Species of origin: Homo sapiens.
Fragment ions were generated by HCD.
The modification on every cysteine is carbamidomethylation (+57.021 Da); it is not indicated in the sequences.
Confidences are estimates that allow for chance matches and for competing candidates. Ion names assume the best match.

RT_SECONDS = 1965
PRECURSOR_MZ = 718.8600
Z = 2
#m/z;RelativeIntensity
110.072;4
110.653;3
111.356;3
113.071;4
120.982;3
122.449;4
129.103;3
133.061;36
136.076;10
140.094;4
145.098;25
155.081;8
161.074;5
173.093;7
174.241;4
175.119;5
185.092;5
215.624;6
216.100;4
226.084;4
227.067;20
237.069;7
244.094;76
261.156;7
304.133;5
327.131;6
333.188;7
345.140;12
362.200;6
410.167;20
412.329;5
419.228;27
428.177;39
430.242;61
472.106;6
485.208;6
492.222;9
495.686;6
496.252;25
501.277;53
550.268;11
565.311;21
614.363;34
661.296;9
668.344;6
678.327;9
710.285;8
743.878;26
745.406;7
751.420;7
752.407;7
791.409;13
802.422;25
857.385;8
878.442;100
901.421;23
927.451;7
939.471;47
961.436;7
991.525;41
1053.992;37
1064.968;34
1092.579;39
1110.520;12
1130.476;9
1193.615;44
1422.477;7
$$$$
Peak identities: 878.442: y8+ | 244.094: b2+ | 1193.615: y11+ | 991.525: y9+ | 1092.579: y10+ | 428.177: b4-H2O+ | 419.228: y4+ | 227.067: b2-NH3+ | 791.409: y7+ | 345.140: b3+ | 550.268: y5+ | 678.327: y6+ | 661.296: y6-NH3+ | 261.156: y2+ | 362.200: y3+ | 327.131: b3-H2O+ | 226.084: b2-H2O+ | 216.100: a2+ | 129.103: y1-H2O+
Potential peptides:
1. DQTTISLQMGTNK - 99%
Mods: none; Molecular formula: C58H101N17O23S; Monoisotopic mass: 1435.6977 Da; Bonds covered: 10 of 12; From protein: Calponin-3 (CNN3, Q15417); Species: Homo sapiens; Measured neutral mass: 1435.705 Da; Order taken from the database: D1-Q2, N12-K13